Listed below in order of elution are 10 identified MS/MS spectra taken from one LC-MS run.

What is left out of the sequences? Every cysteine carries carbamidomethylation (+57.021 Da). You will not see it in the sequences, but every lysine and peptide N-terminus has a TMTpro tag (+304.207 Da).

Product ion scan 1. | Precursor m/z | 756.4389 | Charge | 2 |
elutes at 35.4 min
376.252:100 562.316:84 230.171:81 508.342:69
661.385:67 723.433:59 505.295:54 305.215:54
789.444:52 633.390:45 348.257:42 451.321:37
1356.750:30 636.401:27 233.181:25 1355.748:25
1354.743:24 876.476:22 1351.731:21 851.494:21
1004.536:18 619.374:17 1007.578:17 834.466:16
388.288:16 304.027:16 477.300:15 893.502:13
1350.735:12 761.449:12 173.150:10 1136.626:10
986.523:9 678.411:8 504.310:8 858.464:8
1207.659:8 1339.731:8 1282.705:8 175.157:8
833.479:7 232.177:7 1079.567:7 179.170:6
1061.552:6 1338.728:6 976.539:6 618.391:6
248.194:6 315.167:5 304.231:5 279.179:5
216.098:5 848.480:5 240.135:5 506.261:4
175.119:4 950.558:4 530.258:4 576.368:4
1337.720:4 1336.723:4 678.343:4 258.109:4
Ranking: {"AEGVQSQGK": "99%"}
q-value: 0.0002 | Order taken from the database: none
Peak identities: 451.321: y1; 508.342: y2; 636.401: y3; 723.433: y4; 851.494: y5; 950.558: y6; 1007.578: y7; 1136.626: y8; 376.252: b1; 505.295: b2; 562.316: b3; 661.385: b4; 789.444: b5; 876.476: b6; 1004.536: b7; 1061.552: b8; 618.391: y3-H2O; 619.374: y3-NH3; 833.479: y5-H2O; 834.466: y5-NH3; 858.464: b6-H2O; 986.523: b7-H2O; 348.257: a1; 477.300: a2; 633.390: a4; 761.449: a5; 848.480: a6; 976.539: a7; 216.098: internal-QS; 315.167: internal-VQS; 305.215: whole tag

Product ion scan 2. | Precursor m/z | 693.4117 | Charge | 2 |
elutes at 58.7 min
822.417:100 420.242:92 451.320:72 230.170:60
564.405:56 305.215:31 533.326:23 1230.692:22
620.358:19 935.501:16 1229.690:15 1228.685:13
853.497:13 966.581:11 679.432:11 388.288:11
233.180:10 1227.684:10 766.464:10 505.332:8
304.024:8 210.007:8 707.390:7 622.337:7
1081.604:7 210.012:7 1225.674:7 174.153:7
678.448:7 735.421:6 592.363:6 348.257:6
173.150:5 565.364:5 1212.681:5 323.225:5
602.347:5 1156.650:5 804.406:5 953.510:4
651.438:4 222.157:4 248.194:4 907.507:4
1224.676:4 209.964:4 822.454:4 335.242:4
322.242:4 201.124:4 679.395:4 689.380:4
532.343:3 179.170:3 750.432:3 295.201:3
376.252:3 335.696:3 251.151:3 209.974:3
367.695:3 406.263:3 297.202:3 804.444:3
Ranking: {"DLSSDIK": "99%"}
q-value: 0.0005 | Order taken from the database: none
Peak identities: 451.320: y1; 564.405: y2; 679.432: y3; 766.464: y4; 853.497: y5; 966.581: y6; 420.242: b1; 533.326: b2; 620.358: b3; 707.390: b4; 822.417: b5; 935.501: b6; 602.347: b3-H2O; 689.380: b4-H2O; 804.406: b5-H2O; 505.332: a2; 592.363: a3; 679.395: a4; 907.507: a6; 201.124: internal-LS; 305.215: whole tag

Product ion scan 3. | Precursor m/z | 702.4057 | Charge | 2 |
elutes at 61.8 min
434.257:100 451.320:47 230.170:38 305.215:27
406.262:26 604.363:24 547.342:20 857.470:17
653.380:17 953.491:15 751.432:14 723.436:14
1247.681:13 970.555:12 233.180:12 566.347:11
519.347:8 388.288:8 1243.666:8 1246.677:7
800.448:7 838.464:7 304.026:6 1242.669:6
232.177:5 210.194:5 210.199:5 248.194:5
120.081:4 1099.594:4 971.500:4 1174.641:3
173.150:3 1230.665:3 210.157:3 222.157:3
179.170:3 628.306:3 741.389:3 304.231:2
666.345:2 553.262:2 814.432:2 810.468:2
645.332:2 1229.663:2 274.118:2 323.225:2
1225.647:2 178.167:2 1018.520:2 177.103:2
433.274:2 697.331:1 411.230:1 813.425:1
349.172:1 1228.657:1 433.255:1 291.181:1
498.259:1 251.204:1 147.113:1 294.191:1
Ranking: {"EIGFSDK": "99%"}
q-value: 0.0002 | Order taken from the database: none
Peak identities: 451.320: y1; 566.347: y2; 653.380: y3; 800.448: y4; 857.470: y5; 970.555: y6; 434.257: b1; 547.342: b2; 604.363: b3; 751.432: b4; 838.464: b5; 953.491: b6; 406.262: a1; 519.347: a2; 723.436: a4; 810.468: a5; 120.081: F immonium; 305.215: whole tag

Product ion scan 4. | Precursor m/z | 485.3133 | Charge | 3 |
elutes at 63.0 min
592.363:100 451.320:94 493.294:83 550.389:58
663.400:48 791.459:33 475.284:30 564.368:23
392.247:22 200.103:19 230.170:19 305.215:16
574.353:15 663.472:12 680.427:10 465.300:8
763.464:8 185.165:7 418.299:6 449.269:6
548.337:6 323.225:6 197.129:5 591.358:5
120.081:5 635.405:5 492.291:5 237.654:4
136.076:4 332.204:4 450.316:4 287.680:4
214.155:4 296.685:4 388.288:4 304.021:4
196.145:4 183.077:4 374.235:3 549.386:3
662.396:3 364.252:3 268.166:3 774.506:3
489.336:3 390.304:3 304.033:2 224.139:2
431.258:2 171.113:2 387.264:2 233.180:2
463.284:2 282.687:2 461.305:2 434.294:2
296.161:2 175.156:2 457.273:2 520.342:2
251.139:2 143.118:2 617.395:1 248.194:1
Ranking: {"STVAQLVK": "99%"}
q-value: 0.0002 | Order taken from the database: none
Peak identities: 451.320: y1; 550.389: y2; 663.472: y3; 392.247: b1; 493.294: b2; 592.363: b3; 663.400: b4; 791.459: b5; 434.294: y1-NH3; 774.506: y4-NH3; 475.284: b2-H2O; 574.353: b3-H2O; 364.252: a1; 465.300: a2; 564.368: a3; 635.405: a4; 763.464: a5; 143.118: internal-VA-CO; 171.113: internal-VA; 200.103: internal-AQ; 305.215: whole tag

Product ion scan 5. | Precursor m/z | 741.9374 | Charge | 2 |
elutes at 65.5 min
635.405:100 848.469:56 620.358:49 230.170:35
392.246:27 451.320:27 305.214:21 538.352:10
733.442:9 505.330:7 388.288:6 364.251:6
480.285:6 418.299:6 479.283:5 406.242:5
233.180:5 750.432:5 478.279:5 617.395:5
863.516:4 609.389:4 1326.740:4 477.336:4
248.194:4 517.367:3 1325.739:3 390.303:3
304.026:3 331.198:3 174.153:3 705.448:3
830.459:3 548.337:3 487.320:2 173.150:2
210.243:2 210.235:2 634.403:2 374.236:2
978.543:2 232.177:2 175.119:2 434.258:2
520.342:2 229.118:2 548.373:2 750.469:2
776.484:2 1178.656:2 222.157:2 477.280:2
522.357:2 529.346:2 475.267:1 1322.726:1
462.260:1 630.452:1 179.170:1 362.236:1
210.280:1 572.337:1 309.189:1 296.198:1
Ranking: {"SLDLDPSK": "99%"}
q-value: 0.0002 | Order taken from the database: none
Peak identities: 451.320: y1; 538.352: y2; 635.405: y3; 750.432: y4; 863.516: y5; 978.543: y6; 392.246: b1; 505.330: b2; 620.358: b3; 733.442: b4; 848.469: b5; 520.342: y2-H2O; 617.395: y3-H2O; 487.320: b2-H2O; 830.459: b5-H2O; 364.251: a1; 477.336: a2; 705.448: a4; 229.118: internal-LD; 305.214: whole tag

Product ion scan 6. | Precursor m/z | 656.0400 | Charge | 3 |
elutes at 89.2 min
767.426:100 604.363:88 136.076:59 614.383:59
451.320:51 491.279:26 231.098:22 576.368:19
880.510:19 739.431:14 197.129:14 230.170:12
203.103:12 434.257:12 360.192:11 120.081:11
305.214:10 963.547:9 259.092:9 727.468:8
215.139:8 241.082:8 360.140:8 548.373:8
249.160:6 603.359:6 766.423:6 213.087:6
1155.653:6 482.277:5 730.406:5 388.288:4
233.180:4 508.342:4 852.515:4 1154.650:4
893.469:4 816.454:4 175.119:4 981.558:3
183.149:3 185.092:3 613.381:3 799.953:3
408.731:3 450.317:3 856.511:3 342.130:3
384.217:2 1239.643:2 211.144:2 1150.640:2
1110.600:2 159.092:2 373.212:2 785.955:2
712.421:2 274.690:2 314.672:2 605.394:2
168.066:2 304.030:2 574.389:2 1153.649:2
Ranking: {"EGLYITEEIYK": "99%"}
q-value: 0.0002 | Order taken from the database: none
Peak identities: 451.320: y1; 614.383: y2; 727.468: y3; 856.511: y4; 434.257: b1; 491.279: b2; 604.363: b3; 767.426: b4; 880.510: b5; 981.558: b6; 1110.600: b7; 1239.643: b8; 963.547: b6-H2O; 576.368: a3; 739.431: a4; 852.515: a5; 197.129: internal-IT-H2O; 203.103: internal-TE-CO; 213.087: internal-TE-H2O; 215.139: internal-IT; 231.098: internal-TE; 241.082: internal-EE-H2O; 259.092: internal-EE; 342.130: internal-TEE-H2O; 360.140: internal-TEE; 136.076: Y immonium; 305.214: whole tag

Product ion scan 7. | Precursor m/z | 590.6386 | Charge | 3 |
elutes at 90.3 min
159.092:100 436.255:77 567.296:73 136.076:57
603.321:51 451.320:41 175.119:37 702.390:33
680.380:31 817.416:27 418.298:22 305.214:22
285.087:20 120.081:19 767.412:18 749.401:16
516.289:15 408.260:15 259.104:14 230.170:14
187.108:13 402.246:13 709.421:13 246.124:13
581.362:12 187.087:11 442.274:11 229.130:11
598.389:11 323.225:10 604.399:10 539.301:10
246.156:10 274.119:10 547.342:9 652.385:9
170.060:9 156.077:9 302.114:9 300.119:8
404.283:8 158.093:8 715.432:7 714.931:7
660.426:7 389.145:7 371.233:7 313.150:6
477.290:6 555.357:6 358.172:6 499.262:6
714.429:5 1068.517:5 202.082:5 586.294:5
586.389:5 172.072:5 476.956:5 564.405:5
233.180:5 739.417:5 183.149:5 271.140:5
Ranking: {"MMLSWDVSNGVAR": "99%"}
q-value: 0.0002 | Order taken from the database: G10-V11
Peak identities: 175.119: y1; 246.156: y2; 402.246: y4; 516.289: y5; 603.321: y6; 702.390: y7; 817.416: y8; 436.255: b1; 567.296: b2; 680.380: b3; 767.412: b4; 1068.517: b6; 158.093: y1-NH3; 229.130: y2-NH3; 499.262: y5-NH3; 586.294: y6-NH3; 749.401: b4-H2O; 408.260: a1; 539.301: a2; 652.385: a3; 739.417: a4; 172.072: internal-NG; 187.108: internal-VS; 202.082: internal-SN; 246.124: internal-SW-CO; 259.104: internal-SNG; 271.140: internal-NGV; 274.119: internal-SW; 302.114: internal-WD; 358.172: internal-VSNG; 389.145: internal-SWD; 159.092: W immonium; 305.214: whole tag

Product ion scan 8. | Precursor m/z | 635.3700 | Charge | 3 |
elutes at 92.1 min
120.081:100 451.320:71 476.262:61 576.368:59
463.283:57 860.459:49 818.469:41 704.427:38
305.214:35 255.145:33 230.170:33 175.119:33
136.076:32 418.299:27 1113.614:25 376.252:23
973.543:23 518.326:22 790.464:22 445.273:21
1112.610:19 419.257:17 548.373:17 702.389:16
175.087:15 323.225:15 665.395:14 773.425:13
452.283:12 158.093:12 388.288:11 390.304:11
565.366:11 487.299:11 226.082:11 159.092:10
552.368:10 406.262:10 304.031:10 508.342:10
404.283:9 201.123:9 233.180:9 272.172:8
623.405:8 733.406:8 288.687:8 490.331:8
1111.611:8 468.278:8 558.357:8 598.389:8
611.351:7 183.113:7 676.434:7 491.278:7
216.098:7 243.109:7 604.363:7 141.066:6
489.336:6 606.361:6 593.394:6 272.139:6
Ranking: {"ASLQNLLSASQAQLR": "99%"}
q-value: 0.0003 | Order taken from the database: S10-Q11, A12-L14
Peak identities: 175.119: y1; 487.299: y4; 702.389: y6; 773.425: y7; 860.459: y8; 973.543: y9; 376.252: b1; 463.283: b2; 576.368: b3; 704.427: b4; 818.469: b5; 158.093: y1-NH3; 445.273: b2-H2O; 558.357: b3-H2O; 548.373: a3; 676.434: a4; 305.214: whole tag

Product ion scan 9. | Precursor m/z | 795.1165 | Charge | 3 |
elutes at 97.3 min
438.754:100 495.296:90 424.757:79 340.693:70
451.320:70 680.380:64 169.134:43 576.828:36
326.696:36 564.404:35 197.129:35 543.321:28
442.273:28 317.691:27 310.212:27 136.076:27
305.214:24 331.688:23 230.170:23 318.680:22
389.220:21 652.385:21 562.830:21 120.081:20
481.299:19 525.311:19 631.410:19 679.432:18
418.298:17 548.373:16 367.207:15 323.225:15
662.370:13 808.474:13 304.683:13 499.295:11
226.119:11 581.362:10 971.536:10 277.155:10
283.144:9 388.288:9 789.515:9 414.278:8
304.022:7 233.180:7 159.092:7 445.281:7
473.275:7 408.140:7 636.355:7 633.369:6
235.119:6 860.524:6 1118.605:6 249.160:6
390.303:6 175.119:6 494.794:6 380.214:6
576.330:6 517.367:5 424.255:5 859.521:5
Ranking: {"HTHPVLYLFYEDIK": "99%"}
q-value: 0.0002 | Order taken from the database: none
Peak identities: 451.320: y1; 564.404: y2; 679.432: y3; 808.474: y4; 971.536: y5; 1118.605: y6; 442.273: b1; 543.321: b2; 680.380: b3; 340.693: b3^2; 389.220: b4^2; 438.754: b5^2; 495.296: b6^2; 576.828: b7^2; 633.369: b8^2; 525.311: b2-H2O; 662.370: b3-H2O; 331.688: b3-H2O^2; 380.214: b4-H2O^2; 414.278: a1; 652.385: a3; 169.134: internal-PV-CO; 197.129: internal-PV; 235.119: internal-HP; 249.160: internal-LY-CO; 277.155: internal-LY; 310.212: internal-PVL; 408.140: internal-YED; 473.275: internal-PVLY; 120.081: F immonium; 136.076: Y immonium; 305.214: whole tag

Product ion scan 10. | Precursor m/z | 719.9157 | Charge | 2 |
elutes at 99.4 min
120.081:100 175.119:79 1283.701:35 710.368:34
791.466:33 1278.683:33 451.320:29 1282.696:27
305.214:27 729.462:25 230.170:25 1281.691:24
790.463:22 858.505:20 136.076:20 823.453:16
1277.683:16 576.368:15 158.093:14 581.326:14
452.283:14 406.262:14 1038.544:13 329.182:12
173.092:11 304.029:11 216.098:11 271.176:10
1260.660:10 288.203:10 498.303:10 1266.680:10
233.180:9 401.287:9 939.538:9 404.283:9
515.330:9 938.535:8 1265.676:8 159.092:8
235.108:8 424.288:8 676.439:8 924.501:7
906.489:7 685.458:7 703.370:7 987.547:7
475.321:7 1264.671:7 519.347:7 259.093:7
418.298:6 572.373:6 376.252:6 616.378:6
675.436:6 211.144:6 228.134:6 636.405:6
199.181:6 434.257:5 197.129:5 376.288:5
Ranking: {"FEELTNLIR": "99%"}
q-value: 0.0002 | Order taken from the database: none
Peak identities: 175.119: y1; 288.203: y2; 401.287: y3; 515.330: y4; 616.378: y5; 729.462: y6; 858.505: y7; 987.547: y8; 452.283: b1; 581.326: b2; 710.368: b3; 823.453: b4; 924.501: b5; 1038.544: b6; 158.093: y1-NH3; 271.176: y2-NH3; 498.303: y4-NH3; 906.489: b5-H2O; 424.288: a1; 216.098: internal-TN; 228.134: internal-NL; 259.093: internal-EE; 329.182: internal-LTN; 120.081: F immonium; 305.214: whole tag

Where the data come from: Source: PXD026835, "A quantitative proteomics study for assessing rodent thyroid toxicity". Source species: Rattus norvegicus. Conditions of this sample: strain: Wistar (RjHan:WI), male; material: liver; fraction: 1. The enzyme used for digestion was trypsin. Instrument: Q Exactive HF; fragmentation: HCD.